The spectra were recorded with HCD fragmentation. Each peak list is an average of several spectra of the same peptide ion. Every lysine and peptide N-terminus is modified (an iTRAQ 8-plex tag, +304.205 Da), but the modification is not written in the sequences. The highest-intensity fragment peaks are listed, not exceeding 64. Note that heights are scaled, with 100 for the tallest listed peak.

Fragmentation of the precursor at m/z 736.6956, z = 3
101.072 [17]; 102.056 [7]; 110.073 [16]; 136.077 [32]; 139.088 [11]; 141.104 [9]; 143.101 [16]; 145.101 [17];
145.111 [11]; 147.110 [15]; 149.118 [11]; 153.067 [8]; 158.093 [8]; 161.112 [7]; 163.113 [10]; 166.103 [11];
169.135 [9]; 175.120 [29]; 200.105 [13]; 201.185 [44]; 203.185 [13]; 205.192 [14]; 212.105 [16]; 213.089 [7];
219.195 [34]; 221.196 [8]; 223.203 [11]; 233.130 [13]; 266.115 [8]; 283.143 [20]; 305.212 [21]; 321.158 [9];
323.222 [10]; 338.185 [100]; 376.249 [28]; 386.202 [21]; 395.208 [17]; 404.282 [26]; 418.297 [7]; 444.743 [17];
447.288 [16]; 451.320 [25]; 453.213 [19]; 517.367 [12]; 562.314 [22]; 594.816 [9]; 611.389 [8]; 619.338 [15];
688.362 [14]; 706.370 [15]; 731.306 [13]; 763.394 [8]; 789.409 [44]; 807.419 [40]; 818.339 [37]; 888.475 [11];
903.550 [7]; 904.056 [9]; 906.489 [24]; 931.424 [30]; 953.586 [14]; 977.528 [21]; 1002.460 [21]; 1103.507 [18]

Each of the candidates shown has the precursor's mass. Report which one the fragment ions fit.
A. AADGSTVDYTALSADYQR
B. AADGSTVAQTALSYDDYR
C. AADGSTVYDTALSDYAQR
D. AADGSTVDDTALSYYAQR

B
Totals of matched b and y ions: 8 for A, 16 for B, 8 for C and 8 for D.

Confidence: high, 99%
Peaks accounted for:
* 338.185 = y2
* 789.409 = b6-H2O
* 807.419 = b6
* 818.339 = y6
* 136.077 = Imm-Y
* 931.424 = y7
* 175.120 = y1
* 376.249 = b1
* 906.489 = b7
* 562.314 = b3
* 305.212 = tag ion
* 977.528 = b8
* 1002.460 = y8
* 453.213 = y3
* 1103.507 = y9
* 101.072 = Imm-Q
* 447.288 = b2
* 619.338 = b4
* 706.370 = b5
* 688.362 = b5-H2O
* 200.105 = AQ internal
* 731.306 = y5
* 888.475 = b7-H2O
* 321.158 = y2-NH3
* 158.093 = y1-NH3